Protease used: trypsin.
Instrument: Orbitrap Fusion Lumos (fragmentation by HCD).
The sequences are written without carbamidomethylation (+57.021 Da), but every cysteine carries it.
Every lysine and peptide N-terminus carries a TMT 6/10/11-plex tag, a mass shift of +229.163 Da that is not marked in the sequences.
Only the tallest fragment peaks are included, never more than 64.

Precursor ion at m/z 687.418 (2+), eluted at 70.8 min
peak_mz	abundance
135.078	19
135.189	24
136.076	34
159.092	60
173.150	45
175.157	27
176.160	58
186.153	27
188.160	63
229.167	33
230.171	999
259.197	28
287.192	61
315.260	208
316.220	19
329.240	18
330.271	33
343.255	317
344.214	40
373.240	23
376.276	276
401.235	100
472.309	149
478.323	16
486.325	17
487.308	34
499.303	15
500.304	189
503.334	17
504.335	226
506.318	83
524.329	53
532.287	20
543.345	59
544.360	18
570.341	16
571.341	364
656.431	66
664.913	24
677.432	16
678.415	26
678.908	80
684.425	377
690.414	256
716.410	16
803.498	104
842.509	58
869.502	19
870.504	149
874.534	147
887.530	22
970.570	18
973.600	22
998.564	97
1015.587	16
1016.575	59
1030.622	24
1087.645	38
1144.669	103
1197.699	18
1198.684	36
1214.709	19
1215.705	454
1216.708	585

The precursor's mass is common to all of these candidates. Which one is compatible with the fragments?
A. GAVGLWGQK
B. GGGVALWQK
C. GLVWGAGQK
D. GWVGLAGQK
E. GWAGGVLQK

(B)

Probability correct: 99%
Matched peaks:
* 159.092 = immonium W
* 230.171 = tag ion
* 259.197 = a1
* 287.192 = b1
* 316.220 = a2
* 344.214 = b2
* 373.240 = a3
* 376.276 = y1
* 401.235 = b3
* 472.309 = a4
* 486.325 = y2-H2O
* 487.308 = y6^2
* 500.304 = b4
* 504.335 = y2
* 543.345 = a5
* 571.341 = b5
* 656.431 = a6
* 678.415 = parent-H2O^2
* 678.908 = parent-NH3^2
* 684.425 = b6
* 690.414 = y3
* 803.498 = y4
* 842.509 = a7
* 870.504 = b7
* 874.534 = y5
* 970.570 = a8
* 973.600 = y6
* 998.564 = b8
* 1030.622 = y7
* 1087.645 = y8